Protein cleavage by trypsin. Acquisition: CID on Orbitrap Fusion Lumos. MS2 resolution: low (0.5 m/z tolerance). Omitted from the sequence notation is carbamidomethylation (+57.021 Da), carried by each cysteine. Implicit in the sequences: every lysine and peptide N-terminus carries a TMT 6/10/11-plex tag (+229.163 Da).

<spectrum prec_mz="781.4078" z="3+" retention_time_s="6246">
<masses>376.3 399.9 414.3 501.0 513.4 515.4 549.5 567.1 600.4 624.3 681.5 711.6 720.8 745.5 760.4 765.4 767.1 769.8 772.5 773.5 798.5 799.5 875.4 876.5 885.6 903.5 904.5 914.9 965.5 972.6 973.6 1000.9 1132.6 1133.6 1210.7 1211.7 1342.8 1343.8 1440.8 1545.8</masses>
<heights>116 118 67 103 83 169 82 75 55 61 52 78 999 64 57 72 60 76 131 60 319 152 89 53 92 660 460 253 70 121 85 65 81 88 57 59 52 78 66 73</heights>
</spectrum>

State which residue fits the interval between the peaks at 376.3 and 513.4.
The observed gap, 137.1, agrees with the residue mass of histidine (H), 137.1.

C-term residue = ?
Lysine [K].

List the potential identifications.
LATPCMPPLCSSPTSHK
Confidence: high
Other candidates: none in contention

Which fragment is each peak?
* 376.3 = y1+
* 399.9 = y5++
* 414.3 = b2+
* 501.0 = b7++
* 513.4 = y2+
* 515.4 = b3+
* 549.5 = b8++
* 567.1 = y8++
* 600.4 = y3+
* 711.6 = y11-H2O++
* 720.8 = y11++
* 772.5 = b5+
* 773.5 = b5+ M+1
* 798.5 = y5+
* 799.5 = y5+ M+1
* 875.4 = a6+
* 885.6 = y6+
* 903.5 = b6+
* 904.5 = b6+ M+1
* 914.9 = y14++
* 972.6 = y7+
* 973.6 = y7+ M+1
* 1000.9 = y16++
* 1132.6 = y8+
* 1210.7 = b9+
* 1342.8 = y10+

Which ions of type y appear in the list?
y1, y2, y3, y5, y6, y7, y8, y10, y11, y14 and y16.